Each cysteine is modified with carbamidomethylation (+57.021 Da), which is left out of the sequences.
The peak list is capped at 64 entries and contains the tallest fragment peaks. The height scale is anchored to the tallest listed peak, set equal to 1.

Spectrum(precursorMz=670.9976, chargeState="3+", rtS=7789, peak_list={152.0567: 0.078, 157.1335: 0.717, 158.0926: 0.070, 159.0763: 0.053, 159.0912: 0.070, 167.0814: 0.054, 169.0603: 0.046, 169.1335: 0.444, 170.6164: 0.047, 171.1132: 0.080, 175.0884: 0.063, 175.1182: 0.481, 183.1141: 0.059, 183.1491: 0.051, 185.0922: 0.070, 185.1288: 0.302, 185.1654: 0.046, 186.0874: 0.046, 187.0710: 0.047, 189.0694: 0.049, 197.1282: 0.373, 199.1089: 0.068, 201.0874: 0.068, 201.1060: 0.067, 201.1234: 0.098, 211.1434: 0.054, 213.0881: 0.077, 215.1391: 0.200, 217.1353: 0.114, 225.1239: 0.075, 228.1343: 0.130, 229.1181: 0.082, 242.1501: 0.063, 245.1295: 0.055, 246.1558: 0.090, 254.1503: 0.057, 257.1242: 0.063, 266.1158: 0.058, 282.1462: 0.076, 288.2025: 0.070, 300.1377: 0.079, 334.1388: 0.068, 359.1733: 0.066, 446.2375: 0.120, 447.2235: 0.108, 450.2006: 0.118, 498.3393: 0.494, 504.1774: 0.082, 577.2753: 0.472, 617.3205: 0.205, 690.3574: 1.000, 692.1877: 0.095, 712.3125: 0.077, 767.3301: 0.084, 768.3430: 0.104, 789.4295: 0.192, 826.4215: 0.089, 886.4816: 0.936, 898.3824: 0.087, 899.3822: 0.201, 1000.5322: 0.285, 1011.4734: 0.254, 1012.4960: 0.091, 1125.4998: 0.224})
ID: EGPPSPMAMINPVIMAAER [99%]
Monoisotopic mass: 2009.9737 Da; Mass error: -1.3 ppm; Bonds covered: 10 of 18; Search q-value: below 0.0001; Taxon: Ruegeria pomeroyi; Measured neutral mass: 2009.971 Da; Residues the ladder does not order: E1-G2, P3-A8, A16-E18
Fragment annotation: y6 (690.36); y8 (886.48); y1 (175.12); y5 (577.28); int PV-28 (169.13); int PV (197.13); y9 (1000.53); b10 (1011.47); b11 (1125.50); y7 (789.43); int IN (228.13); y4 (446.24); b5-18 (450.20); int MI-28 (217.14); b9 (898.38); b8 (767.33); int PMA (300.14); int PPS (282.15); int PS (185.09); y1-17 (158.09); int AE (201.09); int MIN (359.17); b3-18 (266.12); int MI (245.13); int PS-18 (167.08); a2 (159.08); b2 (187.07); b2-18 (169.06)

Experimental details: The study's record names Alteromonas macleodii and Ruegeria pomeroyi DSS-3. Sample details: strain: DSS-3; material: cells; medium: acetate. The proteins were cleaved with trypsin. The instrument in this experiment was Orbitrap Fusion.